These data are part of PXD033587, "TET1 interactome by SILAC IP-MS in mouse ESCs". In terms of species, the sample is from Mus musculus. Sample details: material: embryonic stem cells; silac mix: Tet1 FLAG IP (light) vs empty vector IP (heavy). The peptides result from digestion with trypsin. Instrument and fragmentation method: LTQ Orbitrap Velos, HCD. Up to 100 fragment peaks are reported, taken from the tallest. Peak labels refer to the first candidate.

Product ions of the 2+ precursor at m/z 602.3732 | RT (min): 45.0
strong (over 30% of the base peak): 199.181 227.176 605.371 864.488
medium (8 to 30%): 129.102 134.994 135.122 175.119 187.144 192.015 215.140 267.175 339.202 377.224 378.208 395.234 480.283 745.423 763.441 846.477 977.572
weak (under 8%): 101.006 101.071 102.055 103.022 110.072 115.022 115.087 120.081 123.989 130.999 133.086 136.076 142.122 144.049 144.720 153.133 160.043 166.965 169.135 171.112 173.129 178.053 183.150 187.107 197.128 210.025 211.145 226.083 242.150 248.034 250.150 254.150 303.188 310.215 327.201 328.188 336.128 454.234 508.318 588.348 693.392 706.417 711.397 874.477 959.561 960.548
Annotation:
m/z 153.13: y1
m/z 267.18: y2
m/z 395.23: y3
m/z 508.32: y4
m/z 605.37: y5
m/z 303.19: y5++
m/z 706.42: y6
m/z 763.44: y7
m/z 864.49: y8
m/z 977.57: y9
m/z 227.18: b2
m/z 135.12: y1-H2O
m/z 250.15: y2-NH3
m/z 377.22: y3-H2O
m/z 378.21: y3-NH3
m/z 588.35: y5-NH3
m/z 745.42: y7-H2O
m/z 846.48: y8-H2O
m/z 959.56: y9-H2O
m/z 960.55: y9-NH3
m/z 480.28: y9-H2O++
m/z 199.18: a2
m/z 183.15: internal-PL-CO
m/z 187.14: internal-LT-CO
m/z 197.13: internal-LT-H2O
m/z 211.15: internal-PL
m/z 215.14: internal-LT
m/z 242.15: internal-LQ
m/z 339.20: internal-PLQ
m/z 101.07: imm(Q)
Best candidate: LLLTGTPLQNK[Label:13C(6)] (leaning); else ILLTGTPLQNK[Label:13C(6)] (doubtful)